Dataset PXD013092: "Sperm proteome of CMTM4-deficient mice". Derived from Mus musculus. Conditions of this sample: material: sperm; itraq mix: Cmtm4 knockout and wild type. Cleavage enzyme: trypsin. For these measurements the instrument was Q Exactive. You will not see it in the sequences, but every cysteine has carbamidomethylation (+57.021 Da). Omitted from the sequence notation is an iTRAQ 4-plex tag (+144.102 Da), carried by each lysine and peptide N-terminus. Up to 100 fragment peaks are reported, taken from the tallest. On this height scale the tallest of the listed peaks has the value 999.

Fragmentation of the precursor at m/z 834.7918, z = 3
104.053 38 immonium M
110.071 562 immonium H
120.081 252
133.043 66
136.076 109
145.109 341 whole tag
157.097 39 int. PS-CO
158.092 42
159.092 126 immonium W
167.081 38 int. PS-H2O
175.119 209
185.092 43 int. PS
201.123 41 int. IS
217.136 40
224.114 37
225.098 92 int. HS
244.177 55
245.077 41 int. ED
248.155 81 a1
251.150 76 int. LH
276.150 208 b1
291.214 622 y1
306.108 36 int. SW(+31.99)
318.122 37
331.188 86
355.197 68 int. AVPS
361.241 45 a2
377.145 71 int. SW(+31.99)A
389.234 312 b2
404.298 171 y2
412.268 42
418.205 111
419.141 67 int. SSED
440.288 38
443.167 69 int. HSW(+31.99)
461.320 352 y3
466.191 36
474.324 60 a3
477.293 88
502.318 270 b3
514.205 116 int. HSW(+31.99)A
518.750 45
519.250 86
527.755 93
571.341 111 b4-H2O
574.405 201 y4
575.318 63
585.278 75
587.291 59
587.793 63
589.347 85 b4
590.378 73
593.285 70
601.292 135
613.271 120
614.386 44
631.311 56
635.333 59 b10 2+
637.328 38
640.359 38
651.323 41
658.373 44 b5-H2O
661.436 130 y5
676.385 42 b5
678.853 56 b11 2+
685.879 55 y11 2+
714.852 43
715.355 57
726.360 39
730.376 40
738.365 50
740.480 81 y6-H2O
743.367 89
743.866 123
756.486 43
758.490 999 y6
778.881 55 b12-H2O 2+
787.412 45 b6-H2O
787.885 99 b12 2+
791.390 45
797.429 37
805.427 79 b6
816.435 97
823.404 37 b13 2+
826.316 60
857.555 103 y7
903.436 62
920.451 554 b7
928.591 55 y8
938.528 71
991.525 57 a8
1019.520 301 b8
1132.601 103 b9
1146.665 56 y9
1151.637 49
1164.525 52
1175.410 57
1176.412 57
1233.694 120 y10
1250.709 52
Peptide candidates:
#1 MLISSEDVLHSW(+31.99)AVPSLGLK (prob. 0.90)
Chemical formula: C107[13C]6H184N26[15N]2O33S; Share of listed intensity explained: 68%; Bond coverage: 19 of 19; Neutral mass: 2501.354 Da; Residues whose order the peaks leave open: none